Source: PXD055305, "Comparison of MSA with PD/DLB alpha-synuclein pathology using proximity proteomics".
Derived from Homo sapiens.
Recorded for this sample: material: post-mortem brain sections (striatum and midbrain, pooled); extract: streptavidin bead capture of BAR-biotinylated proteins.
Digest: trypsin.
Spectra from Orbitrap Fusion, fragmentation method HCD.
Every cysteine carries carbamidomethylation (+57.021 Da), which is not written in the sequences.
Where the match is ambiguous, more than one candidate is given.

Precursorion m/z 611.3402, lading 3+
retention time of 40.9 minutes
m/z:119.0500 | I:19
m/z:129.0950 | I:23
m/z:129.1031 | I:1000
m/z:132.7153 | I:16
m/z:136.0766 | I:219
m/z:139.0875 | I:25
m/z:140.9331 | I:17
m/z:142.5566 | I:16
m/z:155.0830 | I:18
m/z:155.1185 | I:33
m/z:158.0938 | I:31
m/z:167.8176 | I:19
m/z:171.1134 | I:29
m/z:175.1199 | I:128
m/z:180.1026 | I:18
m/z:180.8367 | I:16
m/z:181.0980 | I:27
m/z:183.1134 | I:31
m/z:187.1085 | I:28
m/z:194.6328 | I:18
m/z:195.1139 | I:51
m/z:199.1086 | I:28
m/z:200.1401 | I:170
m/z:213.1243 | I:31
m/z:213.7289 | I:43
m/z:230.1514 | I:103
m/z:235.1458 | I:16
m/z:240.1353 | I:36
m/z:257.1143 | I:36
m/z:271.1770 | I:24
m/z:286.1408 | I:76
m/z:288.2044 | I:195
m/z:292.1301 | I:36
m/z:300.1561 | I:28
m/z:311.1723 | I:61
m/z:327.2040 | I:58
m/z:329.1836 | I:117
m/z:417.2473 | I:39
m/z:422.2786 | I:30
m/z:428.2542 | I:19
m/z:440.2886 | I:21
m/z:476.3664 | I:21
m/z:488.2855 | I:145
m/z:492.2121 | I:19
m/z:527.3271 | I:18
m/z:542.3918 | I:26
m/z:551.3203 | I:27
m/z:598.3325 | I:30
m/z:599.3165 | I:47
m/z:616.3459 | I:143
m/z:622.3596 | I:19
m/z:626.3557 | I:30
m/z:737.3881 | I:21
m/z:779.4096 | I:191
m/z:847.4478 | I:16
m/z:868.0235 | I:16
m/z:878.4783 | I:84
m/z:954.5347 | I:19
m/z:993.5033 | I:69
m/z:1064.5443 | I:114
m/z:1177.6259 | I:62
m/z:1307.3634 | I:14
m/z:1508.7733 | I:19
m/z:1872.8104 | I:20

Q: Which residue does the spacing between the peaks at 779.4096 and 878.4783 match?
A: The peaks are 99.0687 apart, matching valine (V) with residue mass 99.0684.

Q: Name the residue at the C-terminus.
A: Arginine, R.

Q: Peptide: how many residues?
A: The peptide is 16 residues long.

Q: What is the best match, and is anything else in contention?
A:
1. AKEPTKLADVYQAELR: 99%

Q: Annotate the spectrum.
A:
ion	m/z
immonium Y	136.0766
y1-NH3	158.0938
internal PT-CO	171.1134
y1	175.1199
internal PT-H2O	181.0980
b2-NH3	183.1134
internal PT	199.1086
b2	200.1401
internal TK	230.1514
y2-NH3	271.1770
internal ADV	286.1408
y2	288.2044
internal YQ	292.1301
internal LAD	300.1561
b3-H2O	311.1723
internal PTK	327.2040
b3	329.1836
y3	417.2473
internal KLAD	428.2542
internal PTKL	440.2886
y4	488.2855
internal YQAE	492.2121
y5-H2O	598.3325
y5-NH3	599.3165
y5	616.3459
internal PTKLAD	626.3557
y6	779.4096
y7	878.4783
b9	954.5347
y8	993.5033
y9	1064.5443
y10	1177.6259

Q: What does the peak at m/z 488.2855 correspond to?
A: m/z 488.2855 corresponds to y4, i.e. the last 4 residues (AELR), charge 1+.

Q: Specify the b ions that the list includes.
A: b2, b3 and b9.

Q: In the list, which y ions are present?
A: y1, y2, y3, y4, y5, y6, y7, y8, y9 and y10.